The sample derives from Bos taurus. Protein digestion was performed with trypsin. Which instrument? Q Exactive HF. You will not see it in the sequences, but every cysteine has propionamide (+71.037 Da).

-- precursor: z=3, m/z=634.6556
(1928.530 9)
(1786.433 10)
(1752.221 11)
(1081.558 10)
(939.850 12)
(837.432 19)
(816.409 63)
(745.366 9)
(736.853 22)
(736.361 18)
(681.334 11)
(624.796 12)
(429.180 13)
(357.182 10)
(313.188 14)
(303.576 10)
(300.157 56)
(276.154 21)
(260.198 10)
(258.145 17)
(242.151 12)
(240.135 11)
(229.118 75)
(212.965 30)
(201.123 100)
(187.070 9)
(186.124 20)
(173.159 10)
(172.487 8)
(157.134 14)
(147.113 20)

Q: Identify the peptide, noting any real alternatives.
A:
* DLAIQLGM(+15.99)LDPAEKDEK (prob. 99%)

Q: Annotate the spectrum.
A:
201.123	a2
229.118	b2
816.409	y7
300.157	b3
736.853	y13-NH3 2+
276.154	y2
147.113	y1
837.432	y15 2+
736.361	y13-H2O 2+
258.145	y2-H2O
313.188	int(AIQ)
242.151	int(IQ)
624.796	y11 2+
681.334	y12 2+
745.366	y13 2+

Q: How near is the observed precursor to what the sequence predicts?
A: The error is -0.1 ppm relative to the theoretical m/z of 634.6557.

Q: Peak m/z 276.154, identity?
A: The peak at m/z 276.154 is y2: the last 2 residues (EK), charge 1+.

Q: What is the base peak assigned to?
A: The ion a2 gives the peak at m/z 201.123; it corresponds to the first 2 residues (DL), charge 1+, minus CO.

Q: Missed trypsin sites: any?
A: Cleavage was missed after K14, for a total of 1.